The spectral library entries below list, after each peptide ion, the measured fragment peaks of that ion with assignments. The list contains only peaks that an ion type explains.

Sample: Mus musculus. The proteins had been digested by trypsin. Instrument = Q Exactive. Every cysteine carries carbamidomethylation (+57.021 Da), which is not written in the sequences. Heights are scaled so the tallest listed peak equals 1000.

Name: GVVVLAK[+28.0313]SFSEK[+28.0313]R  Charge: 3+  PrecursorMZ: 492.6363
112.087 -> I=98 "imm. R-NH3"
120.081 -> I=39 "imm. F"
129.102 -> I=1000 "a2"
157.097 -> I=334 "b2"
157.108 -> I=100 "y1-H2O"
158.091 -> I=48 "y1-NH3"
166.126 -> I=57 "y2²⁺"
171.149 -> I=250 "int(VV-CO)"
175.119 -> I=431 "y1"
185.165 -> I=52 "int(VL-CO)"
199.144 -> I=139 "int(VV)"
213.159 -> I=26 "int(VL)"
256.165 -> I=237 "b3"
312.228 -> I=29 "int(VVL)"
331.245 -> I=318 "y2"
341.254 -> I=33 "int(LAK[+28.0313])"
355.232 -> I=23 "b4"
407.583 -> I=83 "y10³⁺"
440.323 -> I=40 "int(VLAK[+28.0313])"
440.606 -> I=208 "y11³⁺"
469.276 -> I=67 "y7²⁺"
495.789 -> I=22 "y8-H2O²⁺"
496.285 -> I=25 "y8-NH3²⁺"
504.795 -> I=278 "y8²⁺"
547.315 -> I=37 "y4"
552.333 -> I=53 "y9-H2O²⁺"
552.828 -> I=65 "y9-NH3²⁺"
561.337 -> I=773 "y9²⁺"
601.866 -> I=59 "y10-H2O²⁺"
602.362 -> I=95 "y10-NH3²⁺"
610.871 -> I=982 "y10²⁺"
651.400 -> I=51 "b12²⁺"
651.897 -> I=60 "y11-NH3²⁺"
660.405 -> I=740 "y11²⁺"
694.386 -> I=36 "y5"
764.395 -> I=19 "y6-NH3"
781.420 -> I=141 "y6"
937.545 -> I=38 "y7"
1008.580 -> I=57 "y8"
1121.663 -> I=32 "y9"
Confidence: 0.90